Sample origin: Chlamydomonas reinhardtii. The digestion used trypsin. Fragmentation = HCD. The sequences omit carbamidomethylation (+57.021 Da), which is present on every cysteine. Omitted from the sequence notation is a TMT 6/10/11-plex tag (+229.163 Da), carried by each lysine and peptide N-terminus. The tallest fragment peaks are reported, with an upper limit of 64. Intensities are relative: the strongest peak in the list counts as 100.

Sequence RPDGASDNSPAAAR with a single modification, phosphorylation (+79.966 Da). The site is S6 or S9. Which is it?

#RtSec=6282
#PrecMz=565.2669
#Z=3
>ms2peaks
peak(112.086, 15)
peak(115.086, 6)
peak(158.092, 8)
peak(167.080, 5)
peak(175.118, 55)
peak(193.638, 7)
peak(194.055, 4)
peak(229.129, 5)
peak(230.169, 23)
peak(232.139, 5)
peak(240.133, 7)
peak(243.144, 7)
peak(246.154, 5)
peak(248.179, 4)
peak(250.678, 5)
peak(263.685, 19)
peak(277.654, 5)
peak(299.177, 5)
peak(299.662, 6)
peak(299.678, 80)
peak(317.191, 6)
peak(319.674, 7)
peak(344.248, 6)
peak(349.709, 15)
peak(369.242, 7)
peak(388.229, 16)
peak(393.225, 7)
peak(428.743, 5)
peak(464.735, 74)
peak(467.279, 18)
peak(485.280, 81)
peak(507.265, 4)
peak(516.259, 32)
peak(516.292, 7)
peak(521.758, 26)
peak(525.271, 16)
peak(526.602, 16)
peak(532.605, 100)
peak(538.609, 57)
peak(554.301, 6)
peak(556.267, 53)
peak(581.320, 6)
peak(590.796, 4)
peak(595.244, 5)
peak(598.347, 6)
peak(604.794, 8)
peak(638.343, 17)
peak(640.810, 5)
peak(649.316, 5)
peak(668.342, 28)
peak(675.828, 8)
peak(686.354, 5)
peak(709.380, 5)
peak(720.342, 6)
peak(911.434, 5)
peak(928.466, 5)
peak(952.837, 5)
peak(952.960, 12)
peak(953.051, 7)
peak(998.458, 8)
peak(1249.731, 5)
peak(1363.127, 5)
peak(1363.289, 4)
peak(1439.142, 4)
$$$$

The modification is on S9: RPDGASDNS[+79.9663]PAAAR. Ion evidence (b7++ at 464.735, b8++ at 521.758 and b7 at 928.466) fits S9, not S6.

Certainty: confident
Peaks accounted for:
- 532.61: parent-H3PO4+++
- 485.28: y5
- 299.68: b3++
- 464.74: b7++
- 175.12: y1
- 556.27: b9-H3PO4++
- 668.34: y7-H3PO4
- 521.76: b8++
- 230.17: intact tag
- 638.34: b4-NH3
- 388.23: y4
- 112.09: imm R-NH3
- 998.46: y11-H3PO4
- 675.83: b12-H3PO4++
- 158.09: y1-NH3
- 604.79: b10-H3PO4++
- 240.13: internal-PAA
- 319.67: b4-NH3++
- 243.14: y5++
- 193.64: b1++
- 554.30: y6-H3PO4
- 317.19: y3
- 581.32: b3-NH3
- 598.35: b3
- 229.13: y2-NH3
- 928.47: b7
- 911.43: b7-NH3
- 709.38: b5-NH3
- 277.65: y6-H3PO4++
- 246.15: y2